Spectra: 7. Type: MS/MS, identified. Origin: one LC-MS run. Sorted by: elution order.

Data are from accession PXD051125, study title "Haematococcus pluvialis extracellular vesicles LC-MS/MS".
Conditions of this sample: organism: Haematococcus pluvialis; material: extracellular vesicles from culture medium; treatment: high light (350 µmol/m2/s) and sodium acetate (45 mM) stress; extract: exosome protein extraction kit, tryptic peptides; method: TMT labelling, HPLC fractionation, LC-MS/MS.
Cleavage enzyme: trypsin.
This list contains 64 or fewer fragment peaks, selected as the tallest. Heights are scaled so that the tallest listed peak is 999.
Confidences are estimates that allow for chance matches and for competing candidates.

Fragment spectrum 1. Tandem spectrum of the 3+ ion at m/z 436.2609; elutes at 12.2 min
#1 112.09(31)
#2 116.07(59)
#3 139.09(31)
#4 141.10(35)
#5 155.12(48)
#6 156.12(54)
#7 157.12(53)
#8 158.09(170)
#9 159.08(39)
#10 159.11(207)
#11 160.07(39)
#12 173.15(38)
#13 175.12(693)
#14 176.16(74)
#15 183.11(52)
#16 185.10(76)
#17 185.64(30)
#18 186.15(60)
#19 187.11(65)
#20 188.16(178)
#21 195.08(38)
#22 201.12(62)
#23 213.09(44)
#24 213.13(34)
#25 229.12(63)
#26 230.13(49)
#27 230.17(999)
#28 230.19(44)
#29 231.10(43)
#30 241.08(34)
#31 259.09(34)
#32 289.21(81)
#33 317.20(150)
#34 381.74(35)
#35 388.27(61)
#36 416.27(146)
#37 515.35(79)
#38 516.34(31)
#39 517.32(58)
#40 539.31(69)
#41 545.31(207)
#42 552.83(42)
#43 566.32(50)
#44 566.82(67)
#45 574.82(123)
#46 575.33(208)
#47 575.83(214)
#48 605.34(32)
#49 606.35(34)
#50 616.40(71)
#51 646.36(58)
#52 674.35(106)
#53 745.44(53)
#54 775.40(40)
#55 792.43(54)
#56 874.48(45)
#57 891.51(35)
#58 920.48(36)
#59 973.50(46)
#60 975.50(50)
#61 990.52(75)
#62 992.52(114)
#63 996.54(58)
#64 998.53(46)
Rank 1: (+229.16)-SVEETK(+229.16)R
ID confidence: confident
Lower-ranked matches: nothing close
PTMs: a TMT 6/10/11-plex tag on the N-terminus and a TMT 6/10/11-plex tag on K6 | Theoretical neutral mass: 1305.7658 Da | Matched intensity: 52% | Backbone bonds with an ion: 6 of 6 | Precursor neutral mass: 1305.761 Da
Marked peaks:
#1 112.09(31) "immonium R-NH3"
#2 116.07(59) "?"
#3 139.09(31) "?"
#4 141.10(35) "?"
#5 155.12(48) "?"
#6 156.12(54) "?"
#7 157.12(53) "?"
#8 158.09(170) "y(1)-NH3"
#9 159.08(39) "?"
#10 159.11(207) "?"
#11 160.07(39) "?"
#12 173.15(38) "?"
#13 175.12(693) "y(1)"
#14 176.16(74) "?"
#15 183.11(52) "?"
#16 185.10(76) "?"
#17 185.64(30) "?"
#18 186.15(60) "?"
#19 187.11(65) "?"
#20 188.16(178) "?"
#21 195.08(38) "?"
#22 201.12(62) "?"
#23 213.09(44) "?"
#24 213.13(34) "?"
#25 229.12(63) "?"
#26 230.13(49) "?"
#27 230.17(999) "cleaved tag"
#28 230.19(44) "?"
#29 231.10(43) "?"
#30 241.08(34) "?"
#31 259.09(34) "?"
#32 289.21(81) "a(1)"
#33 317.20(150) "b(1)"
#34 381.74(35) "y(4)++"
#35 388.27(61) "a(2)"
#36 416.27(146) "b(2)"
#37 515.35(79) "y(2)-NH3"
#38 516.34(31) "?"
#39 517.32(58) "a(3)"
#40 539.31(69) "?"
#41 545.31(207) "b(3)"
#42 552.83(42) "?"
#43 566.32(50) "?"
#44 566.82(67) "?"
#45 574.82(123) "?"
#46 575.33(208) "?"
#47 575.83(214) "?"
#48 605.34(32) "?"
#49 606.35(34) "?"
#50 616.40(71) "y(3)-NH3"
#51 646.36(58) "a(4)"
#52 674.35(106) "b(4)"
#53 745.44(53) "y(4)-NH3"
#54 775.40(40) "b(5)"
#55 792.43(54) "?"
#56 874.48(45) "y(5)-NH3"
#57 891.51(35) "y(5)"
#58 920.48(36) "?"
#59 973.50(46) "?"
#60 975.50(50) "?"
#61 990.52(75) "?"
#62 992.52(114) "?"
#63 996.54(58) "?"
#64 998.53(46) "?"

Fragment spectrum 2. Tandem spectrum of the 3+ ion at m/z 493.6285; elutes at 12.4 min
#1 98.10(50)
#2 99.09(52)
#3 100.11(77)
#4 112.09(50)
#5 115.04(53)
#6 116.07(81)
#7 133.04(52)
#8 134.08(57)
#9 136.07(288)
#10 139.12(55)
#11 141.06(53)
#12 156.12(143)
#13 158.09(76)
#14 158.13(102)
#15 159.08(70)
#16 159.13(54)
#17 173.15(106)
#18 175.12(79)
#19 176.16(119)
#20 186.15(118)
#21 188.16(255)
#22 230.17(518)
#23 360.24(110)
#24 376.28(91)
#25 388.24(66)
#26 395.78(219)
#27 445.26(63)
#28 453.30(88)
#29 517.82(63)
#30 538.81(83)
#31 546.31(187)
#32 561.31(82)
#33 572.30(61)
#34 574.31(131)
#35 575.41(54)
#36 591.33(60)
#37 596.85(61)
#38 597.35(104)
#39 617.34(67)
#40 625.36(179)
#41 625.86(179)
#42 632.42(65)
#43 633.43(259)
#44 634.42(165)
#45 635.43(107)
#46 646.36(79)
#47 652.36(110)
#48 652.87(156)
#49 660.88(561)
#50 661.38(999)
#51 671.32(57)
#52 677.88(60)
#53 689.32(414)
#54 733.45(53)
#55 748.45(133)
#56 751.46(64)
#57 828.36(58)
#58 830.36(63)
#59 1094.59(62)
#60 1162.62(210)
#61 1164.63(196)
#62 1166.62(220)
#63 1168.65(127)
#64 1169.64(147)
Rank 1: (+229.16)-GTGEDGK(+229.16)K(+229.16)
ID confidence: confident
Lower-ranked matches: nothing close
PTMs: a TMT 6/10/11-plex tag on the N-terminus, a TMT 6/10/11-plex tag on K7 and a TMT 6/10/11-plex tag on K8 | Theoretical neutral mass: 1477.8709 Da | Matched intensity: 23% | Backbone bonds with an ion: 6 of 7 | Precursor neutral mass: 1477.864 Da
Marked peaks:
#1 98.10(50) "?"
#2 99.09(52) "?"
#3 100.11(77) "?"
#4 112.09(50) "?"
#5 115.04(53) "?"
#6 116.07(81) "?"
#7 133.04(52) "?"
#8 134.08(57) "?"
#9 136.07(288) "?"
#10 139.12(55) "?"
#11 141.06(53) "?"
#12 156.12(143) "?"
#13 158.09(76) "?"
#14 158.13(102) "?"
#15 159.08(70) "?"
#16 159.13(54) "?"
#17 173.15(106) "?"
#18 175.12(79) "?"
#19 176.16(119) "?"
#20 186.15(118) "?"
#21 188.16(255) "?"
#22 230.17(518) "cleaved tag"
#23 360.24(110) "a(2)"
#24 376.28(91) "y(1)"
#25 388.24(66) "b(2)"
#26 395.78(219) "y(3)++"
#27 445.26(63) "b(3)"
#28 453.30(88) "y(4)++"
#29 517.82(63) "y(5)++"
#30 538.81(83) "?"
#31 546.31(187) "a(4)"
#32 561.31(82) "?"
#33 572.30(61) "?"
#34 574.31(131) "b(4)"
#35 575.41(54) "?"
#36 591.33(60) "?"
#37 596.85(61) "y(7)++"
#38 597.35(104) "?"
#39 617.34(67) "?"
#40 625.36(179) "?"
#41 625.86(179) "?"
#42 632.42(65) "?"
#43 633.43(259) "?"
#44 634.42(165) "?"
#45 635.43(107) "?"
#46 646.36(79) "?"
#47 652.36(110) "?"
#48 652.87(156) "?"
#49 660.88(561) "?"
#50 661.38(999) "?"
#51 671.32(57) "b(5)-H2O"
#52 677.88(60) "?"
#53 689.32(414) "b(5)"
#54 733.45(53) "?"
#55 748.45(133) "?"
#56 751.46(64) "?"
#57 828.36(58) "?"
#58 830.36(63) "?"
#59 1094.59(62) "?"
#60 1162.62(210) "?"
#61 1164.63(196) "?"
#62 1166.62(220) "?"
#63 1168.65(127) "?"
#64 1169.64(147) "?"

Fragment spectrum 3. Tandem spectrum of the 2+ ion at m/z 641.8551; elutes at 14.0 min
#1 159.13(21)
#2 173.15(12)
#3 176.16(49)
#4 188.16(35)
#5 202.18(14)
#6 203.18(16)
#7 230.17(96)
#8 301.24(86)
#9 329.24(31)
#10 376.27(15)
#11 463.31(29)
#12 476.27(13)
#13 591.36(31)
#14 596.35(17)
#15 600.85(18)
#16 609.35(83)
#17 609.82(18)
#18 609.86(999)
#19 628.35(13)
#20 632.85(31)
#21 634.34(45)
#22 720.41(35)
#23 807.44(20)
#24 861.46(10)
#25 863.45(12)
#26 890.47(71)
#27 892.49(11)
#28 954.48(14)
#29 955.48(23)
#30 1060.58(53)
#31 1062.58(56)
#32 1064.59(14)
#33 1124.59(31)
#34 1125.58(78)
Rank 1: (+229.16)-VM(+15.99)SEQSK(+229.16)
ID confidence: probable
Lower-ranked matches: nothing close
PTMs: a TMT 6/10/11-plex tag on the N-terminus, oxidation on M2 and a TMT 6/10/11-plex tag on K7 | Theoretical neutral mass: 1281.7004 Da | Matched intensity: 71% | Backbone bonds with an ion: 6 of 6 | Precursor neutral mass: 1281.696 Da
Marked peaks:
#1 159.13(21) "?"
#2 173.15(12) "?"
#3 176.16(49) "?"
#4 188.16(35) "?"
#5 202.18(14) "?"
#6 203.18(16) "?"
#7 230.17(96) "cleaved tag"
#8 301.24(86) "a(1)"
#9 329.24(31) "b(1)"
#10 376.27(15) "y(1)"
#11 463.31(29) "y(2)"
#12 476.27(13) "b(2)"
#13 591.36(31) "y(3)"
#14 596.35(17) "?"
#15 600.85(18) "?"
#16 609.35(83) "?"
#17 609.82(18) "?"
#18 609.86(999) "p-CH4SO++"
#19 628.35(13) "b(4)-CH4SO"
#20 632.85(31) "p-H2O++"
#21 634.34(45) "?"
#22 720.41(35) "y(4)"
#23 807.44(20) "y(5)"
#24 861.46(10) "?"
#25 863.45(12) "?"
#26 890.47(71) "y(6)-CH4SO"
#27 892.49(11) "?"
#28 954.48(14) "y(6)"
#29 955.48(23) "?"
#30 1060.58(53) "?"
#31 1062.58(56) "?"
#32 1064.59(14) "?"
#33 1124.59(31) "?"
#34 1125.58(78) "?"

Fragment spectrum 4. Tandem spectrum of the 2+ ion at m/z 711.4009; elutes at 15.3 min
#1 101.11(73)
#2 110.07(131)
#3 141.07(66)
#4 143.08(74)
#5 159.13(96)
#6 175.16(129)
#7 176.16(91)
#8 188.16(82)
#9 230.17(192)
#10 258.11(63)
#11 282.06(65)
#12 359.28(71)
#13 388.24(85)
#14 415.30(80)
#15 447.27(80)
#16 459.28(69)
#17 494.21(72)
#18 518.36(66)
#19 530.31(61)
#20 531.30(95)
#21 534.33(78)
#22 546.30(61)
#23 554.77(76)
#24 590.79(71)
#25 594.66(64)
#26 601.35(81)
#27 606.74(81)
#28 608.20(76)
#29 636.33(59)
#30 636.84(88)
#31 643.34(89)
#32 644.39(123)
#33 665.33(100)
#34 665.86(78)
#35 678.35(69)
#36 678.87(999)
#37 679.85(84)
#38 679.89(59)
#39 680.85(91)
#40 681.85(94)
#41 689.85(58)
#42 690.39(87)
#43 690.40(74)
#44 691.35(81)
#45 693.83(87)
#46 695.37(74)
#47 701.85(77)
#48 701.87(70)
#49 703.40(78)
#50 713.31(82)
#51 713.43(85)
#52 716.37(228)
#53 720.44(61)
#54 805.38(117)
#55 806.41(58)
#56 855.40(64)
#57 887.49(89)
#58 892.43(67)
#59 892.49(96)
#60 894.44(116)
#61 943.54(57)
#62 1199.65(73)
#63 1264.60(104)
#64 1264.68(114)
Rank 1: (+229.16)-ASAAADSTAAK(+229.16)
ID confidence: probable
Lower-ranked matches: nothing close
PTMs: a TMT 6/10/11-plex tag on the N-terminus and a TMT 6/10/11-plex tag on K11 | Theoretical neutral mass: 1420.7928 Da | Matched intensity: 13% | Backbone bonds with an ion: 5 of 10 | Precursor neutral mass: 1420.787 Da
Marked peaks:
#1 101.11(73) "?"
#2 110.07(131) "?"
#3 141.07(66) "?"
#4 143.08(74) "?"
#5 159.13(96) "?"
#6 175.16(129) "?"
#7 176.16(91) "?"
#8 188.16(82) "?"
#9 230.17(192) "cleaved tag"
#10 258.11(63) "?"
#11 282.06(65) "?"
#12 359.28(71) "?"
#13 388.24(85) "b(2)"
#14 415.30(80) "?"
#15 447.27(80) "?"
#16 459.28(69) "b(3)"
#17 494.21(72) "?"
#18 518.36(66) "?"
#19 530.31(61) "b(4)"
#20 531.30(95) "?"
#21 534.33(78) "?"
#22 546.30(61) "?"
#23 554.77(76) "?"
#24 590.79(71) "?"
#25 594.66(64) "?"
#26 601.35(81) "b(5)"
#27 606.74(81) "?"
#28 608.20(76) "?"
#29 636.33(59) "?"
#30 636.84(88) "?"
#31 643.34(89) "?"
#32 644.39(123) "?"
#33 665.33(100) "?"
#34 665.86(78) "?"
#35 678.35(69) "?"
#36 678.87(999) "?"
#37 679.85(84) "?"
#38 679.89(59) "?"
#39 680.85(91) "?"
#40 681.85(94) "?"
#41 689.85(58) "?"
#42 690.39(87) "?"
#43 690.40(74) "?"
#44 691.35(81) "?"
#45 693.83(87) "?"
#46 695.37(74) "?"
#47 701.85(77) "?"
#48 701.87(70) "?"
#49 703.40(78) "?"
#50 713.31(82) "?"
#51 713.43(85) "?"
#52 716.37(228) "b(6)"
#53 720.44(61) "?"
#54 805.38(117) "?"
#55 806.41(58) "?"
#56 855.40(64) "?"
#57 887.49(89) "?"
#58 892.43(67) "?"
#59 892.49(96) "y(7)"
#60 894.44(116) "?"
#61 943.54(57) "?"
#62 1199.65(73) "?"
#63 1264.60(104) "?"
#64 1264.68(114) "?"

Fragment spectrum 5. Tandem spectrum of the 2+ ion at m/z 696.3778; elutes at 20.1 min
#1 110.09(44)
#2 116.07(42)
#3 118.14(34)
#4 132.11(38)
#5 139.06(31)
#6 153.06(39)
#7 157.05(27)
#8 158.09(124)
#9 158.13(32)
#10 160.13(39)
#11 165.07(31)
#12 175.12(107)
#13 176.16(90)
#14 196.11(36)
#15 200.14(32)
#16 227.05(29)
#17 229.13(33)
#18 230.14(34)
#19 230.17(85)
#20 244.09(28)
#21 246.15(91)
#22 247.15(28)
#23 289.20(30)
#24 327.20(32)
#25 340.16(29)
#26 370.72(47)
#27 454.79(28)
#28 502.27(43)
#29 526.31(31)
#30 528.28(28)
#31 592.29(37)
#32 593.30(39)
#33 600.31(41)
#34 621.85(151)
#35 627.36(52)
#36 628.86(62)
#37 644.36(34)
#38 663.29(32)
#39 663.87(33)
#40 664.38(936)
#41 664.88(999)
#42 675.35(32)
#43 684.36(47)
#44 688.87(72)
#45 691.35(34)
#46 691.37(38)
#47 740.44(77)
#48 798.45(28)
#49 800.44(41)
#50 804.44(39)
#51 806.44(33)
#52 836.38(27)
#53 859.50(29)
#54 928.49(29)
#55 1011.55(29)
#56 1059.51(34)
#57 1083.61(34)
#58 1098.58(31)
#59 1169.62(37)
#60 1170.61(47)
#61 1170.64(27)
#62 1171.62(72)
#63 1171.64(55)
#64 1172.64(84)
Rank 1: (+229.16)-SM(+15.99)QVIVNEAR
ID confidence: probable
Lower-ranked matches: nothing close
PTMs: a TMT 6/10/11-plex tag on the N-terminus and oxidation on M2 | Theoretical neutral mass: 1390.7441 Da | Matched intensity: 58% | Backbone bonds with an ion: 5 of 9 | Precursor neutral mass: 1390.741 Da
Marked peaks:
#1 110.09(44) "?"
#2 116.07(42) "?"
#3 118.14(34) "?"
#4 132.11(38) "?"
#5 139.06(31) "?"
#6 153.06(39) "?"
#7 157.05(27) "?"
#8 158.09(124) "y(1)-NH3"
#9 158.13(32) "?"
#10 160.13(39) "?"
#11 165.07(31) "?"
#12 175.12(107) "y(1)"
#13 176.16(90) "?"
#14 196.11(36) "?"
#15 200.14(32) "?"
#16 227.05(29) "?"
#17 229.13(33) "y(2)-NH3"
#18 230.14(34) "?"
#19 230.17(85) "cleaved tag"
#20 244.09(28) "?"
#21 246.15(91) "y(2)"
#22 247.15(28) "?"
#23 289.20(30) "a(1)"
#24 327.20(32) "?"
#25 340.16(29) "?"
#26 370.72(47) "?"
#27 454.79(28) "?"
#28 502.27(43) "?"
#29 526.31(31) "?"
#30 528.28(28) "?"
#31 592.29(37) "b(3)"
#32 593.30(39) "?"
#33 600.31(41) "?"
#34 621.85(151) "?"
#35 627.36(52) "b(4)-CH4SO"
#36 628.86(62) "?"
#37 644.36(34) "?"
#38 663.29(32) "?"
#39 663.87(33) "?"
#40 664.38(936) "p-CH4SO++"
#41 664.88(999) "p-CH4SO++ isotope"
#42 675.35(32) "?"
#43 684.36(47) "y(6)-NH3"
#44 688.87(72) "?"
#45 691.35(34) "?"
#46 691.37(38) "b(4)"
#47 740.44(77) "b(5)-CH4SO"
#48 798.45(28) "?"
#49 800.44(41) "?"
#50 804.44(39) "b(5)"
#51 806.44(33) "?"
#52 836.38(27) "?"
#53 859.50(29) "?"
#54 928.49(29) "?"
#55 1011.55(29) "y(9)-CH4SO"
#56 1059.51(34) "?"
#57 1083.61(34) "?"
#58 1098.58(31) "?"
#59 1169.62(37) "?"
#60 1170.61(47) "?"
#61 1170.64(27) "?"
#62 1171.62(72) "?"
#63 1171.64(55) "?"
#64 1172.64(84) "?"

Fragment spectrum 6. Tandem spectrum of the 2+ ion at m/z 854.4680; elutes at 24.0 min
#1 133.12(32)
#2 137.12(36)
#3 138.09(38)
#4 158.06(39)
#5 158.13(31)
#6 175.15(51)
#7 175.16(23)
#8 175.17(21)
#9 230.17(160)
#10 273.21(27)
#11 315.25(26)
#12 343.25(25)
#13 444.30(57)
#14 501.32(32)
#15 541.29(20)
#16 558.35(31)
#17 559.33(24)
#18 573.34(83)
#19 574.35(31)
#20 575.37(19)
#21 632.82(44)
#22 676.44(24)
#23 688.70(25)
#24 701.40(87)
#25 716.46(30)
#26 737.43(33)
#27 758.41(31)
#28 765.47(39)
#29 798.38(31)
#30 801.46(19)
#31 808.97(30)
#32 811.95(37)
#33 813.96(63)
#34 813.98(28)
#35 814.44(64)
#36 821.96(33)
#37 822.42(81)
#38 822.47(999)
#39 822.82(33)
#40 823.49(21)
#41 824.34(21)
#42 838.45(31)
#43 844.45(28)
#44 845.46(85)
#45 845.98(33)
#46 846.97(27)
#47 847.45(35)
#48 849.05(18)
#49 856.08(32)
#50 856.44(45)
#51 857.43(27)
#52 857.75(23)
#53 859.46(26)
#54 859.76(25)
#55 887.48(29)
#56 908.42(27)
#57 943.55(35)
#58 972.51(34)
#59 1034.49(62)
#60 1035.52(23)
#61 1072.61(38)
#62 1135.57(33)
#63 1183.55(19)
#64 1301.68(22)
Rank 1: (+229.16)-ITEQGEM(+15.99)VQAK(+229.16)
ID confidence: confident
Lower-ranked matches: nothing close
PTMs: a TMT 6/10/11-plex tag on the N-terminus, oxidation on M7 and a TMT 6/10/11-plex tag on K11 | Theoretical neutral mass: 1706.9279 Da | Matched intensity: 52% | Backbone bonds with an ion: 8 of 10 | Precursor neutral mass: 1706.921 Da
Marked peaks:
#1 133.12(32) "?"
#2 137.12(36) "?"
#3 138.09(38) "?"
#4 158.06(39) "?"
#5 158.13(31) "?"
#6 175.15(51) "?"
#7 175.16(23) "?"
#8 175.17(21) "?"
#9 230.17(160) "cleaved tag"
#10 273.21(27) "?"
#11 315.25(26) "?"
#12 343.25(25) "b(1)"
#13 444.30(57) "b(2)"
#14 501.32(32) "?"
#15 541.29(20) "?"
#16 558.35(31) "y(3)-NH3"
#17 559.33(24) "?"
#18 573.34(83) "b(3)"
#19 574.35(31) "?"
#20 575.37(19) "y(3)"
#21 632.82(44) "y(9)++"
#22 676.44(24) "?"
#23 688.70(25) "?"
#24 701.40(87) "b(4)"
#25 716.46(30) "?"
#26 737.43(33) "?"
#27 758.41(31) "b(5)"
#28 765.47(39) "?"
#29 798.38(31) "?"
#30 801.46(19) "?"
#31 808.97(30) "?"
#32 811.95(37) "?"
#33 813.96(63) "?"
#34 813.98(28) "?"
#35 814.44(64) "?"
#36 821.96(33) "?"
#37 822.42(81) "?"
#38 822.47(999) "p-CH4SO++"
#39 822.82(33) "?"
#40 823.49(21) "?"
#41 824.34(21) "?"
#42 838.45(31) "?"
#43 844.45(28) "?"
#44 845.46(85) "p-H2O++"
#45 845.98(33) "?"
#46 846.97(27) "?"
#47 847.45(35) "?"
#48 849.05(18) "?"
#49 856.08(32) "?"
#50 856.44(45) "?"
#51 857.43(27) "?"
#52 857.75(23) "?"
#53 859.46(26) "?"
#54 859.76(25) "?"
#55 887.48(29) "b(6)"
#56 908.42(27) "?"
#57 943.55(35) "?"
#58 972.51(34) "?"
#59 1034.49(62) "b(7)"
#60 1035.52(23) "?"
#61 1072.61(38) "?"
#62 1135.57(33) "?"
#63 1183.55(19) "?"
#64 1301.68(22) "y(10)-CH4SO"

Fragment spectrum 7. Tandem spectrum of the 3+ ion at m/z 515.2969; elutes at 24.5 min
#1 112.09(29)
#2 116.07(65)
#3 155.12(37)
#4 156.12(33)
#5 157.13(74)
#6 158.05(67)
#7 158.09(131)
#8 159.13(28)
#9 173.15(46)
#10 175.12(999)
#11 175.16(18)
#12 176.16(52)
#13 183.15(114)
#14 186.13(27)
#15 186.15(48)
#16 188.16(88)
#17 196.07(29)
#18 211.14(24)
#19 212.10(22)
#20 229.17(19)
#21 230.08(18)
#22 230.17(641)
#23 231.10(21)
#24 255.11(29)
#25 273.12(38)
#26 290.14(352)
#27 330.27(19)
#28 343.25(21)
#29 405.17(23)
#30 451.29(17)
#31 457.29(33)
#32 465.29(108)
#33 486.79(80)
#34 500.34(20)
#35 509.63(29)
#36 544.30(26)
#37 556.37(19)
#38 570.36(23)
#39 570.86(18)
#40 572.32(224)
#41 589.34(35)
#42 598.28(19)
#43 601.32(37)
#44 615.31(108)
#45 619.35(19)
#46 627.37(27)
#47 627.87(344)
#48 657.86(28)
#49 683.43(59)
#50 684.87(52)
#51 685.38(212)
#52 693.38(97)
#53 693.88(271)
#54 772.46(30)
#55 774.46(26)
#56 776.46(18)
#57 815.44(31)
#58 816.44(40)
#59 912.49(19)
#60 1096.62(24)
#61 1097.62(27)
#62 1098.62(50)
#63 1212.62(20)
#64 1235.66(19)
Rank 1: (+229.16)-LNDK(+229.16)PLDDR
ID confidence: confident
Lower-ranked matches: nothing close
PTMs: a TMT 6/10/11-plex tag on the N-terminus and a TMT 6/10/11-plex tag on K4 | Theoretical neutral mass: 1542.8772 Da | Matched intensity: 69% | Backbone bonds with an ion: 7 of 8 | Precursor neutral mass: 1542.869 Da
Marked peaks:
#1 112.09(29) "immonium R-NH3"
#2 116.07(65) "?"
#3 155.12(37) "?"
#4 156.12(33) "?"
#5 157.13(74) "?"
#6 158.05(67) "?"
#7 158.09(131) "y(1)-NH3"
#8 159.13(28) "?"
#9 173.15(46) "?"
#10 175.12(999) "y(1)"
#11 175.16(18) "?"
#12 176.16(52) "?"
#13 183.15(114) "int(PL-CO)"
#14 186.13(27) "?"
#15 186.15(48) "?"
#16 188.16(88) "?"
#17 196.07(29) "?"
#18 211.14(24) "int(PL)"
#19 212.10(22) "?"
#20 229.17(19) "?"
#21 230.08(18) "int(ND)"
#22 230.17(641) "cleaved tag"
#23 231.10(21) "?"
#24 255.11(29) "?"
#25 273.12(38) "y(2)-NH3"
#26 290.14(352) "y(2)"
#27 330.27(19) "?"
#28 343.25(21) "b(1)"
#29 405.17(23) "y(3)"
#30 451.29(17) "?"
#31 457.29(33) "b(2)"
#32 465.29(108) "b(4)++"
#33 486.79(80) "y(6)++"
#34 500.34(20) "?"
#35 509.63(29) "p-NH3+++"
#36 544.30(26) "y(7)++"
#37 556.37(19) "?"
#38 570.36(23) "b(6)++"
#39 570.86(18) "?"
#40 572.32(224) "b(3)"
#41 589.34(35) "?"
#42 598.28(19) "y(5)-NH3"
#43 601.32(37) "y(8)++"
#44 615.31(108) "y(5)"
#45 619.35(19) "?"
#46 627.37(27) "?"
#47 627.87(344) "b(7)++"
#48 657.86(28) "?"
#49 683.43(59) "int(DK(+229.16)PL)"
#50 684.87(52) "?"
#51 685.38(212) "b(8)++"
#52 693.38(97) "?"
#53 693.88(271) "?"
#54 772.46(30) "?"
#55 774.46(26) "?"
#56 776.46(18) "?"
#57 815.44(31) "?"
#58 816.44(40) "?"
#59 912.49(19) "?"
#60 1096.62(24) "?"
#61 1097.62(27) "?"
#62 1098.62(50) "?"
#63 1212.62(20) "?"
#64 1235.66(19) "?"